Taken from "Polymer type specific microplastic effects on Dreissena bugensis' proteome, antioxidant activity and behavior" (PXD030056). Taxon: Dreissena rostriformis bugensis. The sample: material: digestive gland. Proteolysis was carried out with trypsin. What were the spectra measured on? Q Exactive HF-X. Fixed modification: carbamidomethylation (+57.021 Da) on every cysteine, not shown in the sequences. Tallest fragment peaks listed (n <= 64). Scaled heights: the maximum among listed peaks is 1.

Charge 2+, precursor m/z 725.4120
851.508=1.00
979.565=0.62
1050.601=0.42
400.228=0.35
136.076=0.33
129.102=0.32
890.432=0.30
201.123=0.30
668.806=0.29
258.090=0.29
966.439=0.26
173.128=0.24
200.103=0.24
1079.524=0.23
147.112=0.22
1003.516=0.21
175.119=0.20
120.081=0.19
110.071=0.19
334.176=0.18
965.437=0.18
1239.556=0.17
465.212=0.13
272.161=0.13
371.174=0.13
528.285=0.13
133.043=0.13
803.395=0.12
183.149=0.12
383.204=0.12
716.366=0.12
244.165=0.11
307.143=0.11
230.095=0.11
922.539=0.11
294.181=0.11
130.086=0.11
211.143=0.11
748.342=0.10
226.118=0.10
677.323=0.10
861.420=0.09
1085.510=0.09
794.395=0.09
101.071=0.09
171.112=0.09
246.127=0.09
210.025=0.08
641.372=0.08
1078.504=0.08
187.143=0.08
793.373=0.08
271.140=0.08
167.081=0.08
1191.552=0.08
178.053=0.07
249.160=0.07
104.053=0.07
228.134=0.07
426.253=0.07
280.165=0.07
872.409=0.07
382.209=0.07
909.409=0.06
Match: SLAQAGAPLIQPQR, probability 0.99
Modified residues: none; Calculated monoisotopic mass: 1448.8100 Da; Cleavages seen: 9 of 13; From protein: Cilia- and flagella-associated protein 58 central coiled coil domain-containing protein (DPMN_067415, A0A9D3YX86); Residues: 845-858
Ions assigned:
- imm(Q), 101.071
- a2, 173.128
- y1, 175.119
- AGA internal, 200.103
- b2, 201.123
- GAP internal, 226.118
- a3, 244.165
- AQA internal, 271.140
- b3, 272.161
- b4-H2O, 382.209
- y3-NH3, 383.204
- y3, 400.228
- y7^2+, 426.253
- b6, 528.285
- y5, 641.372
- y7, 851.508
- b10, 922.539
- y9, 979.565
- b11, 1050.601